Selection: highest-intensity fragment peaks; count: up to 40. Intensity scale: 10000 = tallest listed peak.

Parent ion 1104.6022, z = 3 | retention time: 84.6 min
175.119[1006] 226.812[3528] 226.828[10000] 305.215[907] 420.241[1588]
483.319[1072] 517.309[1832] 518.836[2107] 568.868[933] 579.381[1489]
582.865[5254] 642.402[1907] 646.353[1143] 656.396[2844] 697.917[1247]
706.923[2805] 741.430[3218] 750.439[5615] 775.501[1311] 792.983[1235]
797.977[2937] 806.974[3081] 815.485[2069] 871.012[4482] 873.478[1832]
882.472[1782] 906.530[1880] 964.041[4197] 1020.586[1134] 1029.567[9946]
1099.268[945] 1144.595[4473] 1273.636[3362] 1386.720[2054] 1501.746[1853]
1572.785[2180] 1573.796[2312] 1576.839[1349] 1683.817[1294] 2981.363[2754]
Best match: (tmtpro)-DK(tmtpro)LAQFTSLQADLENGVNLEQTIR [almost certain, 99%]
Mods: a TMTpro tag on the N-terminus and a TMTpro tag on K2
Calculated mass: 3310.8018 Da
Backbone bonds with an ion: 17 of 23
Measured neutral mass: 3310.785 Da
Fragment matches: 175.119 y1, 305.215 intact tag, 420.241 b1, 483.319 b3++, 517.309 y4, 518.836 b4++, 582.865 b5++, 646.353 y5, 656.396 b6++, 697.917 b7-H2O++, 706.923 b7++, 741.430 y6-H2O, 750.439 b8++, 797.977 b9-H2O++, 806.974 b9++, 871.012 b10++, 873.478 y7, 906.530 b11++, 964.041 b12++, 1020.586 b13++, 1029.567 y9

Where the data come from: Proteolysis: trypsin. Spectra from Orbitrap Fusion Lumos.